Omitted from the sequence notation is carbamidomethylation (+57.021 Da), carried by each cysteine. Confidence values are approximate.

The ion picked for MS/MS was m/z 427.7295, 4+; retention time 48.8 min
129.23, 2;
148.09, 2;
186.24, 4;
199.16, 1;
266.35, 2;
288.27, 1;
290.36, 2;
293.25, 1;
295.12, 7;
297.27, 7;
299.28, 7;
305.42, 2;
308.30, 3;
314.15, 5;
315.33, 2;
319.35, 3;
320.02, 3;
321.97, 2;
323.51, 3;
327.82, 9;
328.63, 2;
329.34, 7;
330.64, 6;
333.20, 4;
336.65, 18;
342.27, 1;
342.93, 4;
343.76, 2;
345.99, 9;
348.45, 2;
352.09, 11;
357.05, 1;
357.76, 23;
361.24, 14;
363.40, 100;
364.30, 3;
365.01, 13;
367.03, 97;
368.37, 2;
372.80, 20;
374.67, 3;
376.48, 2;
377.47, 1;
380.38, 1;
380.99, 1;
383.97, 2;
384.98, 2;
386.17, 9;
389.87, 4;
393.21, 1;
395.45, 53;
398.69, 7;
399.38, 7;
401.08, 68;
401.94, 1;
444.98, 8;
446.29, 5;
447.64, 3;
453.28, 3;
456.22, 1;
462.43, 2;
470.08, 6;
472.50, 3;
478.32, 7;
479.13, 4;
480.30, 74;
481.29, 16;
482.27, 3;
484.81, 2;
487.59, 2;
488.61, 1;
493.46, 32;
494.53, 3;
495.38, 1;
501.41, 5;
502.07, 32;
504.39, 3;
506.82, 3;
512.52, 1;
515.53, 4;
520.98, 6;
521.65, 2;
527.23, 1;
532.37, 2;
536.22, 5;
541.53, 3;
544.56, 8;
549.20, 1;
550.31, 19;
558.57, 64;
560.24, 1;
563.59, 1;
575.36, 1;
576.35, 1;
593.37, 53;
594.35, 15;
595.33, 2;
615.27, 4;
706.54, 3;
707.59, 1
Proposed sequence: RARTKDCNLLGKFE, probability 99%
Modifications: only the fixed ones
Formula: C72H122N24O22S
Mass error: +0.2 ppm
Backbone bonds with an ion: 5 of 13
Peak labels:
295.12	y2
365.01	b6(2+)
372.80	b9(3+)
480.30	y4
481.29	y4+i
502.07	b8(2+)
558.57	b9(2+)
593.37	y5
594.35	y5+i
706.54	y6
707.59	y6+i

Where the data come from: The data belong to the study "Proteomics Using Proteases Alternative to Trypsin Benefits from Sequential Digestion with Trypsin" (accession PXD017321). Species of origin: Schizosaccharomyces pombe OY26. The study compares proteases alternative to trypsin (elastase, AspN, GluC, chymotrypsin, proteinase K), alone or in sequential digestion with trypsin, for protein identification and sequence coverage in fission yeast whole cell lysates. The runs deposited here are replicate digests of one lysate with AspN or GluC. Recorded for this sample: strain: oy26; material: whole cell lysate; extract: in-gel digest with GluC. Cleavage enzyme: Glu-C. Acquisition details: instrument LTQ Orbitrap Elite, fragmentation CID. The fragment scans are low resolution (about ±0.5 m/z).